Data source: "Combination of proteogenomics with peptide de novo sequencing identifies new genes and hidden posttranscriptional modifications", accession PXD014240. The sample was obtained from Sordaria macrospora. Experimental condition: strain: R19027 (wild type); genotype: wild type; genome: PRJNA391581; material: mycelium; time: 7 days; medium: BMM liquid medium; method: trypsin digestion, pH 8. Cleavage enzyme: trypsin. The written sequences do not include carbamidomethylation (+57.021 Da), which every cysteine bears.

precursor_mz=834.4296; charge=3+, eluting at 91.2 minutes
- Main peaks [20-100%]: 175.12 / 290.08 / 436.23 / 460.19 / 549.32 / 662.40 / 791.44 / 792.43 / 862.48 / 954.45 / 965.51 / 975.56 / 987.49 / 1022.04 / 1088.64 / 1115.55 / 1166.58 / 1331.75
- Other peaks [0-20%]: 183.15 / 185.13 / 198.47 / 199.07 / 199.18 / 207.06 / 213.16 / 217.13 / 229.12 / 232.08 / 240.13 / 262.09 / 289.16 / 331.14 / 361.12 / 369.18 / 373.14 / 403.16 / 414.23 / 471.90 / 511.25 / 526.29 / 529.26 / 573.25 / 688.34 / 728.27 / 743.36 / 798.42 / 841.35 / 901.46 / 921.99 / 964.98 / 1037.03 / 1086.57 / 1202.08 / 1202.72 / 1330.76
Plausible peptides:
* VACEISSTEGHELLLAELLFNR (prob. 0.99)
Modifications: only the fixed ones | Molecular formula: C109H177N29O36S | Theoretical neutral mass: 2500.2632 Da | Share of listed intensity explained: 51% | Protein: Helicase C-terminal domain-containing protein (SMACR_04070, A0A8S8ZMF1) | Protein positions: 552-573 | Organism: Sordaria macrospora
Labelled peaks: 175.12 [y1], 185.13 [int. LA], 232.08 [int. AC], 262.09 [int. CE-CO], 289.16 [y2], 290.08 [int. CE], 331.14 [b3], 361.12 [int. ACE], 403.16 [int. CEI], 436.23 [y3], 460.19 [b4], 549.32 [y4], 662.40 [y5], 791.44 [y6], 862.48 [y7], 975.56 [y8], 1088.64 [y9], 1330.76 [y11]